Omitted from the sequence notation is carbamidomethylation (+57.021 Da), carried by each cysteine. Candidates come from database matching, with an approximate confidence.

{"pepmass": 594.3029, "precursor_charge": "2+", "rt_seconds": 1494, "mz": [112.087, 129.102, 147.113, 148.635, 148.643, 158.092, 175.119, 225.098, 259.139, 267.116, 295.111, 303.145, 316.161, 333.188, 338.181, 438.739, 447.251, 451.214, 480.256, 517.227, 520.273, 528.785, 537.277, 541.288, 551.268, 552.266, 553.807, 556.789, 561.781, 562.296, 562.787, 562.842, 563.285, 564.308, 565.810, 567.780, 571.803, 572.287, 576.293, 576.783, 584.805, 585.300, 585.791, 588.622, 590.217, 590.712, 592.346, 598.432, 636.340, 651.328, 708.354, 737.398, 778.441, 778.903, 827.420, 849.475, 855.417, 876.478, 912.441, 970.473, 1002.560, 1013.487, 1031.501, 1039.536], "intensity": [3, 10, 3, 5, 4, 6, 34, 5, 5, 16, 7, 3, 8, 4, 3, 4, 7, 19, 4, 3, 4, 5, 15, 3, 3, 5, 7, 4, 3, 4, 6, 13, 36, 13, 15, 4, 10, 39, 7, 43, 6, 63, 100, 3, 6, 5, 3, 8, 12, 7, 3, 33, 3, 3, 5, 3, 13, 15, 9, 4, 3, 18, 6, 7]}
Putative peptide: MYRTVGFGTR (almost certain)
Modified residues: none
Elemental formula: C52H82N16O14S
Theoretical neutral mass: 1186.5917 Da
Bonds covered: 9 of 9
Identified fragments: 585.791 is parent-NH3^2; 585.300 is parent-H2O^2; 175.119 is y1; 737.398 is y7; 451.214 is b3; 1013.487 is b9; 267.116 is a2; 537.277 is y5; 855.417 is b7; 636.340 is y6; 912.441 is b8; 316.161 is y3-NH3; 295.111 is b2; 1039.536 is y9-NH3; 651.328 is b5; 447.251 is y8^2; 158.092 is y1-NH3; 552.266 is b4; 528.785 is y9^2; 259.139 is y2-NH3; 827.420 is a7; 480.256 is y4; 520.273 is y9-NH3^2; 438.739 is y8-NH3^2; 333.188 is y3; 112.087 is imm(R-NH3); 708.354 is b6

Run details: Conditions of this sample: run type: standard. Note that fragmentation was by HCD. No biological sample was used; the peptides were synthesised.